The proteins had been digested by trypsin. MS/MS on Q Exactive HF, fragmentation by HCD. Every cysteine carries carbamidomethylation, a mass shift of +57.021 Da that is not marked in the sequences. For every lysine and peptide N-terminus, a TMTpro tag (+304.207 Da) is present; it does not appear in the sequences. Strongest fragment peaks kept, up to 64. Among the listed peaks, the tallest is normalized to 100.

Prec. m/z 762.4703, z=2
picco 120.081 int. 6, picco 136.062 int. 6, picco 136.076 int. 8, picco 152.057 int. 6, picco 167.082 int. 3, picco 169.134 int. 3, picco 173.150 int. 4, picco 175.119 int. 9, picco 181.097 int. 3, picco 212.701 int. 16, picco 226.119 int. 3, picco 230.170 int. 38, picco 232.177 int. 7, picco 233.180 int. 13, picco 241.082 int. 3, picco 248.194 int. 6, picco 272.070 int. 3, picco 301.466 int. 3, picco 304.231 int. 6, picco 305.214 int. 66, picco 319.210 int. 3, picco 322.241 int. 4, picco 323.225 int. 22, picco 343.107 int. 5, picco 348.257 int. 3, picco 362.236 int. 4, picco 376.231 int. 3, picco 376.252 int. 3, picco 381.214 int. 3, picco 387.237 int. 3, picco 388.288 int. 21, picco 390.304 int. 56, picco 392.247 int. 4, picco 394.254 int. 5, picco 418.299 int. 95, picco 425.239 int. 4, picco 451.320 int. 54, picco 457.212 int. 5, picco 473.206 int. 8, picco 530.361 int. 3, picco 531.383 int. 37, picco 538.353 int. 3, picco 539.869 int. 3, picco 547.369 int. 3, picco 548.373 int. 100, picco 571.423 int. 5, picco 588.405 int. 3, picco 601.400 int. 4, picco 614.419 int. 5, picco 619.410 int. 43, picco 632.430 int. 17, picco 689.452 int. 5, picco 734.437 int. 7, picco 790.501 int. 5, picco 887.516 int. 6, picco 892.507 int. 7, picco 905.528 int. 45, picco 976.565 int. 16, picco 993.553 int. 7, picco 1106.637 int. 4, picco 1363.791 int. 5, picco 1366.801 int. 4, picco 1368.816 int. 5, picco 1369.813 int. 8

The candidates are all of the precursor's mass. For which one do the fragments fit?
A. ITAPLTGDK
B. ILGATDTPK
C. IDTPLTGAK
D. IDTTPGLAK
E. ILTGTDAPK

Option E.

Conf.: 0.99
Marked peaks: [(451.320, "y(1) +K"), (548.373, "y(2) +P"), (619.410, "y(3) +A"), (734.437, "y(4) +D"), (892.507, "y(6) +GT"), (993.553, "y(7) +T"), (1106.637, "y(8) +L"), (418.299, "b(1) +I"), (531.383, "b(2) +L"), (632.430, "b(3) +T"), (689.452, "b(4) +G"), (790.501, "b(5) +T"), (905.528, "b(6) +D"), (976.565, "b(7) +A"), (530.361, "y(2)-H2O"), (601.400, "y(3)-H2O"), (614.419, "b(3)-H2O"), (887.516, "b(6)-H2O"), (390.304, "a(1)"), (305.214, "cleaved tag")]